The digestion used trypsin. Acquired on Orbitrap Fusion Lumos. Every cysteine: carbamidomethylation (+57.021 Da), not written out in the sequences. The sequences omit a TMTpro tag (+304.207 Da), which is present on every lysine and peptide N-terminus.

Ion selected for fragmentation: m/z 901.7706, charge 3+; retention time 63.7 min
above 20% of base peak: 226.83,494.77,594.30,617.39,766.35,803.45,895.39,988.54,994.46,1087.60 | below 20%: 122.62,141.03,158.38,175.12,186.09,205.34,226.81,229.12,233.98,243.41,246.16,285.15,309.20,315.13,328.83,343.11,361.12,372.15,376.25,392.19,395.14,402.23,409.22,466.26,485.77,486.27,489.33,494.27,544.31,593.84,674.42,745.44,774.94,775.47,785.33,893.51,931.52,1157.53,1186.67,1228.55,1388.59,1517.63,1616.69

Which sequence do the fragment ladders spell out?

The 3+ precursor ion, m/z 901.7706, has neutral mass 2702.290 Da.

y ladder (C-terminus first), start = water + proton (19.018):
y1 175.12: +156.10 = R
y2 246.16: +71.04 = A
y3 409.22: +163.06 = Y
y5 594.30: +185.08 = a gap, perhaps A + N, or G + Q
y7 766.35: +172.05 = a gap, perhaps D + G
y8 895.39: +129.04 = E
y9 994.46: +99.07 = V
y10 1157.53: +163.07 = Y
y11 1228.55: +71.02 = A
y12 1388.59: +160.04 = C(+57.02)
y13 1517.63: +129.04 = E
y14 1616.69: +99.06 = V
Delta mass, final y ion to intact peptide (MH+): 1086.61 = residues not identified by this step

b series, read from the N-terminus, beginning at a proton (1.007):
b1 376.25: +375.24 = A with the terminal +304.21
b2 489.33: +113.08 = L/I
b3 617.39: +128.06 = Q
b4 674.42: +57.03 = G
b5 803.45: +129.03 = E
b6 931.52: +128.07 = Q
b7 988.54: +57.02 = G
b8 1087.60: +99.06 = V
b9 1186.67: +99.07 = V

Together the steps give ALQGEQGVVECAYVE<gap 172.05><gap 185.08>YAR, with each open stretch written as its mass. Mass does not tell L from I, so L stands for either.

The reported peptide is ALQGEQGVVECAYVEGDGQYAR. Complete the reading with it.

GD accounts for the 172.05 gap (calc. 172.048).
GQ accounts for the 185.08 gap (calc. 185.080).
The peptide's calculated mass is 2702.293 Da.

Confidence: 99%
Assigned peaks: y1+ (175.12); y2+ (246.16); y3+ (409.22); y5+ (594.30); y7+ (766.35); y8+ (895.39); y9+ (994.46); y10+ (1157.53); y11+ (1228.55); y12+ (1388.59); y13+ (1517.63); y14+ (1616.69); b1+ (376.25); b2+ (489.33); b3+ (617.39); b4+ (674.42); b5+ (803.45); b6+ (931.52); b7+ (988.54); b8+ (1087.60); b9+ (1186.67); y3-NH3+ (392.19); a5+ (775.47); int QG (186.09); int VE (229.12); int QGV (285.15); int QGE (315.13); int ECA-H2O (343.11); int ECA (361.12); int GEQG (372.15); int CAY (395.14)